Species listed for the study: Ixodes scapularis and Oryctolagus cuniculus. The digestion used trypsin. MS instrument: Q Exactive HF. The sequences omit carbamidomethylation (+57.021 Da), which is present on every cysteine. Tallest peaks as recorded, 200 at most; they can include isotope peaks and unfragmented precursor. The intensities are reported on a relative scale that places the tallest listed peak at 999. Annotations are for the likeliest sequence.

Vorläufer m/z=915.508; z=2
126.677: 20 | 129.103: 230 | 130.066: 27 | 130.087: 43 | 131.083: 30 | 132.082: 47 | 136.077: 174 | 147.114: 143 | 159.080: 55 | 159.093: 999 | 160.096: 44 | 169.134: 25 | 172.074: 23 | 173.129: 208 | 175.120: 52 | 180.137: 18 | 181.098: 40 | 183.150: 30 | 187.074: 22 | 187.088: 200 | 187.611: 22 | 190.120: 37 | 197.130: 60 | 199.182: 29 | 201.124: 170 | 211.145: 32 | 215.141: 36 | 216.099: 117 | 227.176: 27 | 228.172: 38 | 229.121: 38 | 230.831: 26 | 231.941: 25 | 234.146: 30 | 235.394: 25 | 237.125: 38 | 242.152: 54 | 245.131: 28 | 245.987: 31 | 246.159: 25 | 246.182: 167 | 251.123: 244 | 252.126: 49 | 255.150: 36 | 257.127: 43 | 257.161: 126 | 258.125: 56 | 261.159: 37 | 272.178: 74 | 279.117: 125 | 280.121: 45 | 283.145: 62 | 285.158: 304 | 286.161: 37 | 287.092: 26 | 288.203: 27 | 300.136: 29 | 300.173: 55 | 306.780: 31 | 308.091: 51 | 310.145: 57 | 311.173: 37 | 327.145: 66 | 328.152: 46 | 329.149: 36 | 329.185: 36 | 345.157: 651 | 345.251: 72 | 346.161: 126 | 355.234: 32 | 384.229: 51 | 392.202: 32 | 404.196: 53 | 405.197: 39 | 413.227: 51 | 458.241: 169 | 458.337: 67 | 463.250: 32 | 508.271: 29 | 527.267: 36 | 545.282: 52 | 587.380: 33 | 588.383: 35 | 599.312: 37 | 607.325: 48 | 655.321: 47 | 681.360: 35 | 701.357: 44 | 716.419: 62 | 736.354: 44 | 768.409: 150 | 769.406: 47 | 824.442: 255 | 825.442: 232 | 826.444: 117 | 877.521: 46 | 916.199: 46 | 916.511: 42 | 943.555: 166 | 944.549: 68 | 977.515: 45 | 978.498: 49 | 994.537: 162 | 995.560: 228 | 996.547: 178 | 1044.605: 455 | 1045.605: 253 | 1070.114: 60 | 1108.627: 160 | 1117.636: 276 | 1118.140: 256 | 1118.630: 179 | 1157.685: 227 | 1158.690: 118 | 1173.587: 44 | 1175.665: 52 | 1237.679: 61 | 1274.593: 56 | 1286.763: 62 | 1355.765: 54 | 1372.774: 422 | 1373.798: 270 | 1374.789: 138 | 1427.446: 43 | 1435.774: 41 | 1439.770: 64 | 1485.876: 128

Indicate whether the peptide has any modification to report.
No.

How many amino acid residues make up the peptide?
Number of residues: 16.

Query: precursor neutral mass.
1829.001 Da, where the mass equals 2 times (m/z − 1.00728).

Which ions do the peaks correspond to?
129.10 y1-H2O | 130.09 y1-NH3 | 131.08 a2 | 147.11 y1 | 159.08 b2 | 159.09 immonium W | 160.10 immonium W 13C | 173.13 LS-CO internal | 197.13 LT-H2O internal | 201.12 LS internal | 215.14 LT internal | 216.10 SQ internal | 228.17 y2-H2O | 242.15 QL internal | 246.18 y2 | 258.13 AW internal | 272.18 WL-CO internal | 300.17 WL internal | 311.17 LSQ-H2O internal | 327.15 b3-H2O | 329.19 LSQ internal | 345.16 b3 | 345.25 y3 | 346.16 b3 13C | 458.24 b4 | 458.34 y4 | 527.27 b5-H2O | 545.28 b5 | 587.38 y5 | 655.32 b6-H2O | 716.42 y6 | 768.41 b7-H2O | 769.41 b7-H2O 13C | 943.56 y8 | 1044.61 y9 | 1045.61 y9 13C | 1157.69 y10 | 1158.69 y10 13C | 1355.77 y12-NH3 | 1372.77 y12 | 1485.88 y13

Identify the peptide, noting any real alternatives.
SAWLSQLTNLEELVVK - confident

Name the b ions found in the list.
b2, b3, b4 and b5.

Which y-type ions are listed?
y1, y2, y3, y4, y5, y6, y8, y9, y10, y12 and y13.